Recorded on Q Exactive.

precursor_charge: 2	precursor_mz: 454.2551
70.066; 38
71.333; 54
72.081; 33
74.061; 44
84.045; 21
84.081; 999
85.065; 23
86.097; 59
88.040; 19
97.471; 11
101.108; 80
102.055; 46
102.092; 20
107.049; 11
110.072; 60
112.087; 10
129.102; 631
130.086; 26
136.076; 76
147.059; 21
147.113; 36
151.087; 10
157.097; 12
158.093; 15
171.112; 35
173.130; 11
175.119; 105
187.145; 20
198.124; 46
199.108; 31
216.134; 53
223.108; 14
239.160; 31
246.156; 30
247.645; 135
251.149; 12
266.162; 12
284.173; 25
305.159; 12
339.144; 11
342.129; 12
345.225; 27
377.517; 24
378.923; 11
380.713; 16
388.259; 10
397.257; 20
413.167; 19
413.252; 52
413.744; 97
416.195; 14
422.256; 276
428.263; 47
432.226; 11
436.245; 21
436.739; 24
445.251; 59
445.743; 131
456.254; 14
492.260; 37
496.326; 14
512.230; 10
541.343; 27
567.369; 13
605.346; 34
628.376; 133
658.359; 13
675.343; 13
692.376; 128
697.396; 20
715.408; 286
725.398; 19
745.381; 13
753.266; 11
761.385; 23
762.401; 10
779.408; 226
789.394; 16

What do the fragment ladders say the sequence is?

For precursor m/z 454.2551 and charge 2+: neutral mass 906.496 Da.

Start at 19.018 (water plus a proton) and follow the y series from the C-terminus:
y1 175.119: +156.101 = R
y2 246.156: +71.037 = A
y3 345.225: +99.069 = V
y4 492.260: +147.035 = M(+15.99)
y5 605.346: +113.086 = L/I
y6 692.376: +87.030 = S
y7 779.408: +87.032 = S
Gap from the last y ion to MH+: 128.09 = K

Sequence matched: KSSLM(ox)VAR (theoretical mass 906.496 Da). The mass differences alone cannot distinguish L from I.

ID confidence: firm, 99%
Labelled peaks: immonium V at 72.081 | immonium K-17 at 84.081 | immonium L/I at 86.097 | a1 at 101.108 | immonium R-17 at 112.087 | y1-17 at 158.093 | y1 at 175.119 | b2-18 at 198.124 | b2-17 at 199.108 | b2 at 216.134 | y2 at 246.156 | y3 at 345.225 | precursor-64^2 at 422.256 | y4-64 at 428.263 | precursor-18^2 at 445.251 | precursor-17^2 at 445.743 | y4 at 492.260 | y5-64 at 541.343 | y5 at 605.346 | y6-64 at 628.376 | y6-17 at 675.343 | y6 at 692.376 | y7-64 at 715.408 | y7 at 779.408